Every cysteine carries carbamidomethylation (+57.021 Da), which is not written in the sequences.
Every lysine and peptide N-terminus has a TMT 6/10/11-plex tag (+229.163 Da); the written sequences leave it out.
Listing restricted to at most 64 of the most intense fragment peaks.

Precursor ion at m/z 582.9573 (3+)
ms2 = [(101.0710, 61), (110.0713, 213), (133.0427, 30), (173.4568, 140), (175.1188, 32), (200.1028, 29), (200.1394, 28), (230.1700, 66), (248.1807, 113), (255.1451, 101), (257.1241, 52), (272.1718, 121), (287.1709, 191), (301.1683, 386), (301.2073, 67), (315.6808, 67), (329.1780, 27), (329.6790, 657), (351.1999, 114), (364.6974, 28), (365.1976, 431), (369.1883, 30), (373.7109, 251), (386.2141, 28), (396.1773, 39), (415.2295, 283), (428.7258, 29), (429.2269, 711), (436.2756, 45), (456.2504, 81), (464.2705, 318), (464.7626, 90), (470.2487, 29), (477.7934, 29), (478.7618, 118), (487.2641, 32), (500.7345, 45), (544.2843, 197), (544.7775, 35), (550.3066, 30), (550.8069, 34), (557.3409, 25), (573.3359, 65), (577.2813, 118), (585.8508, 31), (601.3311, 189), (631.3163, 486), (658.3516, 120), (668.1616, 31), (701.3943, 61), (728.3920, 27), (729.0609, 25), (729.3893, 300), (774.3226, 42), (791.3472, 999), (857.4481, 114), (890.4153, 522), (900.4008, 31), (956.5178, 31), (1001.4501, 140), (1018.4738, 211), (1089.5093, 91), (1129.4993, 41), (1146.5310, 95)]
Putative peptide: AYHGAQVCSGTNPR
Confidence in the match: very high
Precursor mass error: +1.7 ppm
From protein: Uncharacterized protein SPEM3 (SPEM3, A0A1B0GUW6)
Location: 5-18
Assigned peaks: 101.0710 Imm-Q, 110.0713 Imm-H, 133.0427 Imm-C(cam), 175.1188 y1, 200.1028 int(AQ), 230.1700 cleaved tag, 255.1451 y2-NH3, 257.1241 int(GAQ), 272.1718 y2, 301.1683 b3 2+, 301.2073 b1, 329.6790 b4 2+, 365.1976 b5 2+, 369.1883 y3-NH3, 386.2141 y3, 396.1773 y7 2+, 429.2269 b6 2+, 436.2756 a2, 464.2705 b2, 470.2487 b7-NH3 2+, 478.7618 b7 2+, 487.2641 y4, 500.7345 y9-H2O 2+, 544.2843 y5, 573.3359 a3, 577.2813 precursor-NH3 3+, 601.3311 b3, 631.3163 y6, 658.3516 b4, 701.3943 a5, 729.3893 b5, 774.3226 y7-NH3, 791.3472 y7, 857.4481 b6, 890.4153 y8, 956.5178 b7, 1001.4501 y9-NH3, 1018.4738 y9, 1089.5093 y10, 1129.4993 y11-NH3, 1146.5310 y11

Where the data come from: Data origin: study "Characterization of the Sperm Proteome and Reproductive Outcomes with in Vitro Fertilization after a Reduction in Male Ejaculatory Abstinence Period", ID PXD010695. Biological source: Homo sapiens. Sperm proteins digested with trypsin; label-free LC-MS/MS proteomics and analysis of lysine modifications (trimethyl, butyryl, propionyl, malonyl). Experimental condition: material: sperm from semen; clinical group: normal. Proteins were subjected to digestion with trypsin. The measurements used Orbitrap Fusion as the mass spectrometer and HCD for fragmentation.